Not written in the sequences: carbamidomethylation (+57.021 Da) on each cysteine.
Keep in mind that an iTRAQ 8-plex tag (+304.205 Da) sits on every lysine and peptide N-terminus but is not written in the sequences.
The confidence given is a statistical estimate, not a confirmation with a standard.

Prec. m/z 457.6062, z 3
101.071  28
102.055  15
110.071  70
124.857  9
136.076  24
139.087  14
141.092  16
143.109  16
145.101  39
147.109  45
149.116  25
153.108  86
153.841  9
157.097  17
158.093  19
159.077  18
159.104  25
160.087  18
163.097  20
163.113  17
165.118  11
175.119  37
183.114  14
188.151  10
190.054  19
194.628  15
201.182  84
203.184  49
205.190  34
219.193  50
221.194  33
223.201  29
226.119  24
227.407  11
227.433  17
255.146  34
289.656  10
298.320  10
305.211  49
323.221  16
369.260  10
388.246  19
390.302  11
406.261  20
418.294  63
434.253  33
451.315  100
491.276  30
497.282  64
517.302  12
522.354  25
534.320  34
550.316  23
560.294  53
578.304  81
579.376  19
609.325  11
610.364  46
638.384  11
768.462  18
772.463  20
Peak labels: imm. E 102.055 | tag ion 305.211 | y5-H2O²⁺ 388.246 | a1 406.261 | b1 434.253 | y1 451.315 | b2 491.276 | y2 522.354 | a3 550.316 | b3-H2O 560.294 | b3 578.304 | y3 579.376
Suggested sequence: EGSLTGAK 98%
Calculated monoisotopic mass: 1369.8027 Da
Precursor mass error: -4.3 ppm
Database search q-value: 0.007
Order not fixed by the main ion series: L4-T5

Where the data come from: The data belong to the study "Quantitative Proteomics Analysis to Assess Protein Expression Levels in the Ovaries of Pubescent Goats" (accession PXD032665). Source species: Capra hircus. Sample conditions: strain: Anhui white goat; material: ovary; itraq mix: prepubertal and pubertal ovaries. Proteolytic enzyme: trypsin. Instrument: Q Exactive HF.